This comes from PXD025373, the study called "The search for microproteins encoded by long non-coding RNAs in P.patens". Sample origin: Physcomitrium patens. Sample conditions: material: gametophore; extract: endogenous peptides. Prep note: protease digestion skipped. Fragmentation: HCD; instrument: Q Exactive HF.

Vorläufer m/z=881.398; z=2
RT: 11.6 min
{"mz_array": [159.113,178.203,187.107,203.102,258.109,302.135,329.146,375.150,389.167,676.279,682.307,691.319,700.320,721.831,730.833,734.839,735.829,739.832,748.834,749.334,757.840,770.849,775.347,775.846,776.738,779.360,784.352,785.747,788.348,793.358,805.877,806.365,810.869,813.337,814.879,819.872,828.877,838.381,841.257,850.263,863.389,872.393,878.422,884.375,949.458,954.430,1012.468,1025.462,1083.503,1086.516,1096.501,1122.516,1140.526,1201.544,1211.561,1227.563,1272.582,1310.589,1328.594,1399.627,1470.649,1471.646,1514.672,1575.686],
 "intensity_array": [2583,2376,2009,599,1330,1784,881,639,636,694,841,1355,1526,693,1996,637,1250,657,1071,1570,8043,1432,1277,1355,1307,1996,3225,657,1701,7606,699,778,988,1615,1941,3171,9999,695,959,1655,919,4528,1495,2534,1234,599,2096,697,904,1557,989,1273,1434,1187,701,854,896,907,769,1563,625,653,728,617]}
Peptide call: SVDSTADHAKQSTADAAS
Match confidence: confident, 99%
Elemental formula: C69H112N22O32; Monoisotopic mass: 1760.7813 Da; Matched intensity: 71%; Bond coverage: 15 of 17; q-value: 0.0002; Protein match: Uncharacterized protein (LOC112282837, A0A2K1KLB8); Protein positions: 29-46; Taxon: Physcomitrium patens; Neutral mass: 1760.781 Da; Order taken from the database: S1-V2, T13-A14
Matched peaks:
a2 159.11
b2 187.11
internal ADA 258.11
b3 302.14
internal ADAA 329.15
internal DSTA 375.15
b4 389.17
b7 676.28
b14-H2O++ 691.32
b14++ 700.32
y15-H2O++ 721.83
y15++ 730.83
b15-H2O++ 748.83
b15-H2O++ iso1 749.33
b15++ 757.84
b16-H2O++ 784.35
y16++ 788.35
b16++ 793.36
b8 813.34
b17-H2O++ 819.87
b17++ 828.88
precursor-H2O++ 872.39
y9 878.42
b9 884.38
y10 949.46
b10 1012.47
y11 1086.52
b11-H2O 1122.52
b11 1140.53
y12 1201.54
b12 1227.56
y13 1272.58
b13-H2O 1310.59
b15 1514.67
y16 1575.69